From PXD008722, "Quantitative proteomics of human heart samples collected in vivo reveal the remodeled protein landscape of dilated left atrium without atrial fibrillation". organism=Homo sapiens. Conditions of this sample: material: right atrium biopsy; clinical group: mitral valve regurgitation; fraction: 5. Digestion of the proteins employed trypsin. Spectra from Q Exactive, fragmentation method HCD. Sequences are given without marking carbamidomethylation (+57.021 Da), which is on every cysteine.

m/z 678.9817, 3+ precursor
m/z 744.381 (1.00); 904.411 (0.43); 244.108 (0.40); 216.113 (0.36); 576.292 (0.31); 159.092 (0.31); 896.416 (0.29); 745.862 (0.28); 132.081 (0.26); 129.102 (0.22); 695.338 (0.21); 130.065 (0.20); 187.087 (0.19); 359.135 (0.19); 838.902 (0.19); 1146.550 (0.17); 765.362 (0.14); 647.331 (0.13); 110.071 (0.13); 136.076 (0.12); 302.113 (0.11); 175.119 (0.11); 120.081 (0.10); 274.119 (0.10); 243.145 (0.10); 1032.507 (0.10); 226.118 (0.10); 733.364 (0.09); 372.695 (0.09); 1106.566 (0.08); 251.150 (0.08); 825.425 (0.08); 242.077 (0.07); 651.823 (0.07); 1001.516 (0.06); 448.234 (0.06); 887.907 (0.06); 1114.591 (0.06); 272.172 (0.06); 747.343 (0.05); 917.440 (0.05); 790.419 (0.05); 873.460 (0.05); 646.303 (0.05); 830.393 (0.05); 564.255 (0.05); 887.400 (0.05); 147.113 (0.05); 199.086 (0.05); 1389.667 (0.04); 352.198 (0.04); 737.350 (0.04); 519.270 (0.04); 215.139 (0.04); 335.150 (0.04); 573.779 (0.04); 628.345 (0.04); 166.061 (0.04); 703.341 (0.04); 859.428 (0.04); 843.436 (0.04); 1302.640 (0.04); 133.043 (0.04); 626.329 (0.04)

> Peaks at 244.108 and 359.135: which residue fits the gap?
Measured gap 115.027 versus residue mass 115.027: a match to aspartate (D).

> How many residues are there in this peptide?
A total of 18 residues.

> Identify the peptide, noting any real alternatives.
GWDWTSGVNKCPAGALCR [confident]

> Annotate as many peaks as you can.
175.119,y1
335.150,y2
448.234,y3
519.270,y4
576.292,y5
647.331,y6
744.381,y7
372.695,y7++
904.411,y8
1032.507,y9
1146.550,y10
573.779,y10++
1302.640,y12
651.823,y12++
1389.667,y13
695.338,y13++
745.862,y14++
838.902,y15++
896.416,y16++
244.108,b2
359.135,b3
737.350,y14-NH3++
830.393,y15-NH3++
887.907,y16-NH3++
216.113,a2
226.118,internal-PAG
243.145,internal-NK
274.119,internal-WD-CO
302.113,internal-WD
133.043,imm C(cam)
159.092,imm W

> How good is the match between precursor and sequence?
Using the theoretical m/z of 678.9806, one obtains an error of +1.6 ppm.